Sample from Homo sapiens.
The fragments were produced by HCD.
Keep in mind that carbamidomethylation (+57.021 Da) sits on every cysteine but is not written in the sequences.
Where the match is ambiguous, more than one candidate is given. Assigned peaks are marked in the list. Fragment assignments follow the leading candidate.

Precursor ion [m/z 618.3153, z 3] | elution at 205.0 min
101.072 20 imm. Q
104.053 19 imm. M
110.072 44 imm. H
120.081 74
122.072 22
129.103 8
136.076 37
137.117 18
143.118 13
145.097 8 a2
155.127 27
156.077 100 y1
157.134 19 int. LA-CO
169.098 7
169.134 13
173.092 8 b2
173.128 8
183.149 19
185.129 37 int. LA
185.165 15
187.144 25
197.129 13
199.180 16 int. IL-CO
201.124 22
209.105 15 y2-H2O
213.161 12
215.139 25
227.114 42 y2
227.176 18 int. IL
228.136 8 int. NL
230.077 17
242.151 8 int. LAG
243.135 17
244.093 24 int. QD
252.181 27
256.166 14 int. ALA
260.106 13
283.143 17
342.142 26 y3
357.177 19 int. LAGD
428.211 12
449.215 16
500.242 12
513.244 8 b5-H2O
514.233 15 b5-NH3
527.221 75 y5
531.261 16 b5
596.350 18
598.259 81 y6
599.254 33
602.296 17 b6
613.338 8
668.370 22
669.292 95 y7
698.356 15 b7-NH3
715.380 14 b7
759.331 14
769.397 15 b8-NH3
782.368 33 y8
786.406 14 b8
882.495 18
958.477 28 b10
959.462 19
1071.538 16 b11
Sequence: ATMNLALAGDILAAGQDAH, very high, 99%
Mods: none
Calculated mass: 1851.9149 Da
Precursor mass error: +4.9 ppm
Share of listed intensity explained: 59%
Bond coverage: 13 of 18
Protein: Guanine nucleotide-exchange factor SEC12 (PREB, Q9HCU5)
Residues: 71-89
Species: Homo sapiens
Neutral mass: 1851.924 Da
Order not shown by the fragments: A1-T2, M3-L5, G9-D10, G15-Q16